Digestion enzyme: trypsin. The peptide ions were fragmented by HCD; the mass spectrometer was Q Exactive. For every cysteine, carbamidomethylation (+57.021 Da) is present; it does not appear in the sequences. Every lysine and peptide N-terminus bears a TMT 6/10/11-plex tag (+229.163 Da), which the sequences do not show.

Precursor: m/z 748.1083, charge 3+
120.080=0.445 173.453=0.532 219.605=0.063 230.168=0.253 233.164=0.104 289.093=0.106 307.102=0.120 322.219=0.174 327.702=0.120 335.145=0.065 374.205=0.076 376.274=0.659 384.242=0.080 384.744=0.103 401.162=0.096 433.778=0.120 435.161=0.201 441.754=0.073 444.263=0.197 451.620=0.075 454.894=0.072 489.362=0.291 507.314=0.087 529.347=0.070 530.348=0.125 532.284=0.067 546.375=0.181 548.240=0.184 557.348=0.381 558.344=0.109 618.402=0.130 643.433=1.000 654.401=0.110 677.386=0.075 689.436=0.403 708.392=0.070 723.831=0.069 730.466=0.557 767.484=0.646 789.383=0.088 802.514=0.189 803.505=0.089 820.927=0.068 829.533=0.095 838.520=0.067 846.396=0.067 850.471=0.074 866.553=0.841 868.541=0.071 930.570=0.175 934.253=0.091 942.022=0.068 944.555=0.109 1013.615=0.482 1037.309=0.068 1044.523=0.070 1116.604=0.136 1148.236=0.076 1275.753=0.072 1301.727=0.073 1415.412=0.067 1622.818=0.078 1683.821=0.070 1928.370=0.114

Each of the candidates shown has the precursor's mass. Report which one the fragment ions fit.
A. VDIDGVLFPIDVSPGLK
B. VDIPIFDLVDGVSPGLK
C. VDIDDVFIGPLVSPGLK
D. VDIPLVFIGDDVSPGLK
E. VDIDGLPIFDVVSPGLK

Best fit: D

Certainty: 99%
Fragment assignments: imm F at 120.080; intact tag at 230.168; y(4)++ at 322.219; y(1)+ at 376.274; b(2)+ at 444.263; y(2)+ at 489.362; a(3)+ at 529.347; y(3)+ at 546.375; b(3)+ at 557.348; y(4)+ at 643.433; b(4)+ at 654.401; y(5)+ at 730.466; b(5)+ at 767.484; y(6)+ at 829.533; b(6)+ at 866.553; y(7)+ at 944.555; b(7)+ at 1013.615; y(9)+ at 1116.604